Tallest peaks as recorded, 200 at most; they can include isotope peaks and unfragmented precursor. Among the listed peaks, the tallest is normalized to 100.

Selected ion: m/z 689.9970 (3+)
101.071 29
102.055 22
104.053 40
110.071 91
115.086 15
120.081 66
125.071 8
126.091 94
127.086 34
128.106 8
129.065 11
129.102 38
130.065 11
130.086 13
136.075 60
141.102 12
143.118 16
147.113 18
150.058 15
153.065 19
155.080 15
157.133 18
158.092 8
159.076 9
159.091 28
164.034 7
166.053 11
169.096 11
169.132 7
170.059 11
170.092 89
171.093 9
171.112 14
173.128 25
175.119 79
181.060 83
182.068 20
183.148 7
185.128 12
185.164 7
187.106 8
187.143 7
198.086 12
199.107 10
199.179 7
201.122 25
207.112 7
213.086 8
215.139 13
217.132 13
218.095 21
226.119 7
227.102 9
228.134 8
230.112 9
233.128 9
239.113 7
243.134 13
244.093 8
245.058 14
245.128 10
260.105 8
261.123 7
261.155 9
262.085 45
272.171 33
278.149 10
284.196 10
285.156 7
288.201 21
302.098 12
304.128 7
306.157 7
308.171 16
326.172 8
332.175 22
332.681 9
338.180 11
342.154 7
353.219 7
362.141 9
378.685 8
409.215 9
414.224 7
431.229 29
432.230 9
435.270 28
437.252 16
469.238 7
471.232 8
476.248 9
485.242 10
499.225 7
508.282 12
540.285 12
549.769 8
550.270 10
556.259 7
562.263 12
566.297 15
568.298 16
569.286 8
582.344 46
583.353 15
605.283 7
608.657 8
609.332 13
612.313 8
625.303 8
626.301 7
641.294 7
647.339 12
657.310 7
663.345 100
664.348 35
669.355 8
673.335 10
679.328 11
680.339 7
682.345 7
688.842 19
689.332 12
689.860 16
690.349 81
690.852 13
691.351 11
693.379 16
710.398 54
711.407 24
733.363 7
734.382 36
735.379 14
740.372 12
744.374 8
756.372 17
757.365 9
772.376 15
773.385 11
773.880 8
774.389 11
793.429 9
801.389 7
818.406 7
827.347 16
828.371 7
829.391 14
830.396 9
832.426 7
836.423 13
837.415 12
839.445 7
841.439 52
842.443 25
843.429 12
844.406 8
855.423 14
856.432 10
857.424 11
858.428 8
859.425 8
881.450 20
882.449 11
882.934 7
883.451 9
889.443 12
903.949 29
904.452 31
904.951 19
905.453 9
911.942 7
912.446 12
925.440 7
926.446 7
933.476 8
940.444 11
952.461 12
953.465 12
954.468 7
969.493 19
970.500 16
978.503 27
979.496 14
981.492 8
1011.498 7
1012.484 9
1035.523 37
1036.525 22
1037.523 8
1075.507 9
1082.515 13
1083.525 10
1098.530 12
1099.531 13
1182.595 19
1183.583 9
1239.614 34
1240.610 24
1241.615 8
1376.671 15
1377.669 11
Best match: NM[Oxidation]PYK[Acetyl]HGFGPFAPEVYR 0.99
Monoisotopic mass: 2066.9673 Da; Precursor mass error: +0.9 ppm; Share of listed intensity explained: 37%; Cleavages seen: 14 of 16; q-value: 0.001; Protein match: 4-aminobutyrate aminotransferase (gabT, O86823); Residues: 167-183; Observed mass: 2066.969 Da; Order taken from the database: N1-M2, Y4-K5
Identified fragments: 102.06 is imm. E | 104.05 is imm. M | 110.07 is imm. H | 120.08 is imm. F | 126.09 is imm. K(ac)-NH3 | 136.08 is imm. Y | 143.12 is imm. K(ac) | 158.09 is y1-NH3 | 175.12 is y1 | 198.09 is b2-CH4SO | 245.06 is b2-NH3 | 262.09 is b2 | 326.17 is internal PEV | 332.18 is y5(2+) | 332.68 is y5(2+) iso1 | 338.18 is y2 | 342.15 is internal HGF | 431.23 is internal PYK[Acetyl] | 432.23 is internal PYK[Acetyl] iso1 | 437.25 is y3 | 471.23 is internal YK[Acetyl]H | 566.30 is y4 | 663.35 is y5 | 664.35 is y5 iso1 | 734.38 is y6 | 735.38 is y6 iso1 | 772.38 is internal PYK[Acetyl]HGF | 773.39 is internal PYK[Acetyl]HGF iso1 | 774.39 is internal PYK[Acetyl]HGF iso2 | 855.42 is y14(2+) | 881.45 is y7 | 882.45 is y7 iso1 | 883.45 is y7 iso2 | 903.95 is y15(2+) | 904.45 is y15(2+) iso1 | 904.95 is y15(2+) iso2 | 905.45 is y15(2+) iso3 | 978.50 is y8 | 1035.52 is y9 | 1036.53 is y9 iso1 | 1037.52 is y9 iso2 | 1182.60 is y10 | 1239.61 is y11 | 1240.61 is y11 iso1 | 1241.62 is y11 iso2 | 1376.67 is y12 | 1377.67 is y12 iso1

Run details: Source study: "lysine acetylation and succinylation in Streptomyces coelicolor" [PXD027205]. Sample: Streptomyces coelicolor. The study maps lysine acetylation and succinylation in Streptomyces coelicolor and tests how deleting the sirtuin-type deacylases CobB1 and CobB2 changes them. Wild type was profiled for the acetylome, and wild type, ∆SccobB1 and ∆SccobB2 were quantified in three biological replicates after antibody enrichment of acetylated or succinylated peptides. Sample details: strain: M145; material: mycelium cells; medium: TSB with 50 mM glucose; time: log phase, 2 days. Proteins were digested with trypsin. MS/MS on Q Exactive HF-X, fragmentation by HCD.